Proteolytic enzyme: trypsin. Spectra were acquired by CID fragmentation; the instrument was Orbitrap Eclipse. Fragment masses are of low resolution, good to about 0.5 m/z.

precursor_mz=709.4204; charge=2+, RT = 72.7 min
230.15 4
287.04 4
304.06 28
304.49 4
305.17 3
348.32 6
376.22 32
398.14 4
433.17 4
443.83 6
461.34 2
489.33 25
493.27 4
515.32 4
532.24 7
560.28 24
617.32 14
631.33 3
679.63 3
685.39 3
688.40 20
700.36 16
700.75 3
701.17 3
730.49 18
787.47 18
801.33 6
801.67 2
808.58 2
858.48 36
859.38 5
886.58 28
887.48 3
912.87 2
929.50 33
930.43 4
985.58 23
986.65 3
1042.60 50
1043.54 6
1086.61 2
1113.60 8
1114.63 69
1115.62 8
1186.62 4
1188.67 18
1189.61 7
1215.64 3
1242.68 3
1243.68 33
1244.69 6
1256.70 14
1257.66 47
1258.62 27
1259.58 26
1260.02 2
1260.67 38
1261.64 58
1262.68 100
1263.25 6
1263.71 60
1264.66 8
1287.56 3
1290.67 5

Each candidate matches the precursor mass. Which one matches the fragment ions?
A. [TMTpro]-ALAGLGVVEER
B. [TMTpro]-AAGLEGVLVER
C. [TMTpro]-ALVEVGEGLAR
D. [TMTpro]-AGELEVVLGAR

A; [TMTpro]-ALAGLGVVEER. Matched ions (b and y): 19 for A, 7 for B, 6 for C and 8 for D.

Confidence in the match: confident
Assigned peaks: {"287.04": "y2-NH3", "304.06": "y2", "348.32": "a1", "376.22": "b1", "433.17": "y3", "461.34": "a2", "489.33": "b2", "532.24": "y4", "560.28": "b3", "617.32": "b4", "631.33": "y5", "688.40": "y6", "700.36": "prec-H2O(2+)", "730.49": "b5", "787.47": "b6", "801.33": "y7", "858.48": "y8", "859.38": "y8 isotope", "886.58": "b7", "887.48": "b7 isotope", "929.50": "y9", "930.43": "y9 isotope", "985.58": "b8", "986.65": "b8 isotope", "1042.60": "y10", "1043.54": "y10 isotope", "1086.61": "a9", "1114.63": "b9", "1115.62": "b9 isotope", "1243.68": "b10", "1244.69": "b10 isotope"}